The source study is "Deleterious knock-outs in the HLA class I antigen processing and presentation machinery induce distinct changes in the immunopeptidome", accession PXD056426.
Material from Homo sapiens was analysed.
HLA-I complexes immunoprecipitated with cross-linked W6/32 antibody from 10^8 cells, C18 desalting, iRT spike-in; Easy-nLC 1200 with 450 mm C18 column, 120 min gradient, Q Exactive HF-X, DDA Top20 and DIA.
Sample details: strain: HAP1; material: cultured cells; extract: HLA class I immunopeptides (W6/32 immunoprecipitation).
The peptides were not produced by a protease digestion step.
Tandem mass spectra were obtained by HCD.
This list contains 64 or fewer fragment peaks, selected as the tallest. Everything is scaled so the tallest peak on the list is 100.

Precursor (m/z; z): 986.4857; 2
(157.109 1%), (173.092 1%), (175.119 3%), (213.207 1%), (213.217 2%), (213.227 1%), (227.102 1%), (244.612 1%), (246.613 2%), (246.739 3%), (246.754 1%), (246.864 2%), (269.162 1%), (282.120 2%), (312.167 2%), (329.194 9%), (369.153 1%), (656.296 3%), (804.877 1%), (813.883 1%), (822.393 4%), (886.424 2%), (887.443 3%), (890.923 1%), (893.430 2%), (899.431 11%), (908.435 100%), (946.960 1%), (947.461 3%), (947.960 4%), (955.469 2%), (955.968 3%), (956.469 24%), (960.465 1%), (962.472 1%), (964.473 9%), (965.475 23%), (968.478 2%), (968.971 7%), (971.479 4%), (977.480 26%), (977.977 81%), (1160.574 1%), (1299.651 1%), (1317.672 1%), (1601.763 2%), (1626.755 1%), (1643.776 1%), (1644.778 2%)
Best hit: GSHSMRYFFTSVSRPGR
Confidence in the match: fairly confident
PTMs: none
Precursor error: +1.8 ppm
Explained intensity: 41%
Bonds covered: 5 of 16
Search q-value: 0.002
From protein: HLA class I histocompatibility antigen, A alpha chain (HLA-A, P04439)
Species: Homo sapiens
Measured neutral mass: 1970.957 Da
Matched peaks:
y1-18 157.109
y1 175.119
b3 282.120
y3-17 312.167
y3 329.194
b4 369.153
b6 656.296
b14-17(2+) 813.883
b14(2+) 822.393
b16-17(2+) 890.923
b16(2+) 899.431
parent-18(2+) 977.480
parent-17(2+) 977.977
y11-17 1299.651
b14-17 1626.755
b14 1643.776
b14 iso1 1644.778